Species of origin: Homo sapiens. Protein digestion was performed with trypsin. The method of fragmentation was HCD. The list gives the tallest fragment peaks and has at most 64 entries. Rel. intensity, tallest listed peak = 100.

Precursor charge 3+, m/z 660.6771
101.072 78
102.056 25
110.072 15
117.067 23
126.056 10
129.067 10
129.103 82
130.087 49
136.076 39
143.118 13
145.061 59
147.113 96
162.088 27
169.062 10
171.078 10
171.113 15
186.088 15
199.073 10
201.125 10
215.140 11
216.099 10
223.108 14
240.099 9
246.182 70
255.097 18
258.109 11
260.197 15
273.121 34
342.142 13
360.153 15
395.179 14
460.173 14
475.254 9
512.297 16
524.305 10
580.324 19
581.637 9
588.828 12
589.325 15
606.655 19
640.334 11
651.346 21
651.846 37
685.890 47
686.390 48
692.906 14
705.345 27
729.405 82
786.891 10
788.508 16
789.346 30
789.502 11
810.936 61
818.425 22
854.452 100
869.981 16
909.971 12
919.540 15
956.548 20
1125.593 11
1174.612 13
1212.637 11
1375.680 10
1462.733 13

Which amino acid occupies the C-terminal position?
K = lysine.

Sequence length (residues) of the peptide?
Number of residues: 18.

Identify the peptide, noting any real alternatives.
SGQSYSPSRVLITENDVK (prob. 0.99)

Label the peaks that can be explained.
854.452  y15++
147.113  y1
129.103  y1-H2O
729.405  y13++
101.072  immonium Q
246.182  y2
810.936  y14++
145.061  b2
130.087  y1-NH3
686.390  y12++ 13C
685.890  y12++
136.076  immonium Y
273.121  b3
705.345  y6
102.056  immonium E
117.067  a2
818.425  y7
360.153  b4
186.088  internal GQ
460.173  internal TEND
342.142  b4-H2O
909.971  y16-NH3++
215.140  internal IT
216.099  internal QS
475.254  y4

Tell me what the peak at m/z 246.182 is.
The ion y2 gives the peak at m/z 246.182; it corresponds to the last 2 residues (VK), charge 1+.